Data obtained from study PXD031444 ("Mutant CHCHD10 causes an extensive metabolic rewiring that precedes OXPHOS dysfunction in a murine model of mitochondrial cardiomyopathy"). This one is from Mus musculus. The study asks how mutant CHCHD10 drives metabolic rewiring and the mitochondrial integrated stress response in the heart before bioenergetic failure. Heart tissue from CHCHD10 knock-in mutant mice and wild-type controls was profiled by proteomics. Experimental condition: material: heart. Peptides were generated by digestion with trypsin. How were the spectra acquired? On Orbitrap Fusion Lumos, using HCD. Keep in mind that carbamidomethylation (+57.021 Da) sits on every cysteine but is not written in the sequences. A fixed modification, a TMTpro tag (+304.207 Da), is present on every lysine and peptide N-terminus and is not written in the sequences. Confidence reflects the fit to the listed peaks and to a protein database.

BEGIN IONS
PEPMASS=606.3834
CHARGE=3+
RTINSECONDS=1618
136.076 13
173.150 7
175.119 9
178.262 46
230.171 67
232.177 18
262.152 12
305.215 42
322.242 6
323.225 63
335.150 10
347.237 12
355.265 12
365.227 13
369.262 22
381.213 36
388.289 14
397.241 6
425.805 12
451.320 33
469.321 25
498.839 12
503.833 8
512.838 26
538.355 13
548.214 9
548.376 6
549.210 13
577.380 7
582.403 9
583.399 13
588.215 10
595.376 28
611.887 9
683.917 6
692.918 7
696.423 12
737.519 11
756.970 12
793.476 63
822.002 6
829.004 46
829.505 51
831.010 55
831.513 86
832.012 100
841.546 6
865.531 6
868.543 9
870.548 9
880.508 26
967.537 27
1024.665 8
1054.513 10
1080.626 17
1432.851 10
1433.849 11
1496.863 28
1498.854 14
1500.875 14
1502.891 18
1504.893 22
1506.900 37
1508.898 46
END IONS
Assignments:
451.320  y1
538.355  y2
595.376  y3
696.423  y4
793.476  y5
397.241  y5^2
880.508  y6
967.537  y7
1080.626  y8
737.519  b1
369.262  b1^2
425.805  b2^2
469.321  b3^2
1024.665  b4
512.838  b4^2
611.887  b6^2
683.917  b8^2
503.833  b4-18^2
305.215  cleaved tag
ID: KISSPTGSK
How sure: high
Close rivals: none
Molecular formula: C62[13C]21H144N14[15N]6O23; Matched intensity: 28%; From protein: Prohibitin-2 (Phb2, O35129); Residues: 89-97; Observed mass: 1816.128 Da; Order not shown by the fragments: none